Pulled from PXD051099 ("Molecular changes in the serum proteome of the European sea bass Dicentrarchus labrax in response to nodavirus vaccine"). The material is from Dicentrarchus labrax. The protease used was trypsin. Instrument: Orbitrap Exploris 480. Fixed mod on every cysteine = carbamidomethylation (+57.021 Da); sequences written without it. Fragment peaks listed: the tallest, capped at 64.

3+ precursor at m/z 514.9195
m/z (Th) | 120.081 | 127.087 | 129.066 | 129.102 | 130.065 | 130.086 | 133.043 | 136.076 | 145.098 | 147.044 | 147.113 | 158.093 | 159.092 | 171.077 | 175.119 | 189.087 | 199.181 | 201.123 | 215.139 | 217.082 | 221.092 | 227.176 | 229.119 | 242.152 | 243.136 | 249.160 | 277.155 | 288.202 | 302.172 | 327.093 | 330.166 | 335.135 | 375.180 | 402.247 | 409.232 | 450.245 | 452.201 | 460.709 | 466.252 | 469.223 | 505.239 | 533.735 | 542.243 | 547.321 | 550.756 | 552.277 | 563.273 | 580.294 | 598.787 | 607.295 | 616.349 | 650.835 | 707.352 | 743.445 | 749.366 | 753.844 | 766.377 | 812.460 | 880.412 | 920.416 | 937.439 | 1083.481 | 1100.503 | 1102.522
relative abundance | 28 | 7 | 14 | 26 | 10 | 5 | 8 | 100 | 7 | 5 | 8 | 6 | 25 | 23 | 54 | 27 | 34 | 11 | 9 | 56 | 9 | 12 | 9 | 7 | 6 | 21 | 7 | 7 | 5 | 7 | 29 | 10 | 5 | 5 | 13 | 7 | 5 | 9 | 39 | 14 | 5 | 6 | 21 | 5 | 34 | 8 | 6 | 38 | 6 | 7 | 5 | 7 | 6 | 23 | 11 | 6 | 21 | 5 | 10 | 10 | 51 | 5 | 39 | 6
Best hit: TDIIYGNWNGPHR 0.99
Mods: none
Molecular formula: C69H99N21O20
Monoisotopic mass: 1541.7375 Da
Precursor mass error: -0.6 ppm
Peak assignments:
ion	m/z
y1	175.119
y3	409.232
y4	466.252
y5	580.294
y6	766.377
y7	880.412
y8	937.439
y8^2+	469.223
y9	1100.503
y9^2+	550.756
y10^2+	607.295
b2	217.082
b3	330.166
y1-17	158.093
y5-17	563.273
y6-17^2+	375.180
y8-17	920.416
y8-17^2+	460.709
y9-17	1083.481
y9-17^2+	542.243
y10-17^2+	598.787
a2	189.087
a3	302.172
internal II-28	199.181
internal DI-28	201.123
internal YG	221.092
internal II	227.176
internal DI	229.119
internal IY-28	249.160
internal IY	277.155
internal YGN	335.135
immonium Y	136.076
immonium W	159.092